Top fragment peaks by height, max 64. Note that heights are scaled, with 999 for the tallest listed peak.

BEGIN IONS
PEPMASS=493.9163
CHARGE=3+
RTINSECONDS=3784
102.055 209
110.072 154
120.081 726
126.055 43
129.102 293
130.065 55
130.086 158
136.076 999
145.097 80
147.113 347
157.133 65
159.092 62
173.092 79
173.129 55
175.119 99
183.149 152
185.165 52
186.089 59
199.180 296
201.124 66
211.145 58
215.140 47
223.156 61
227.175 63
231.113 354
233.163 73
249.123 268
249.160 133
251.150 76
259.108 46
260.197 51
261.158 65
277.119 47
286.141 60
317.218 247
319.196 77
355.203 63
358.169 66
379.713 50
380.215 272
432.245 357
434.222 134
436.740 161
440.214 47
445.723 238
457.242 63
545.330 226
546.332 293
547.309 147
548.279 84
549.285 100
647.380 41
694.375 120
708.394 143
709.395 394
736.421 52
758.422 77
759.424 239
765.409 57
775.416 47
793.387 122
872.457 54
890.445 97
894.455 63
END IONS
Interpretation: TAANVEEAFIDTAK, near certain
Modified residues: none
Error: +1.2 ppm
Explained intensity: 29%
Bonds covered: 10 of 13
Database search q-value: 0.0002
Precursor neutral mass: 1478.727 Da
Annotation:
102.055,imm(E)
120.081,imm(F)
129.102,y1-H2O
130.086,y1-NH3
145.097,a2
147.113,y1
173.092,b2
201.124,y2-NH3
319.196,y3
358.169,b4
434.222,y4
440.214,b5-NH3
457.242,b5
547.309,y5
694.375,y6
765.409,y7
894.455,y8

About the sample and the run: The enzyme used for digestion was trypsin. Acquisition: HCD on Q Exactive HF-X.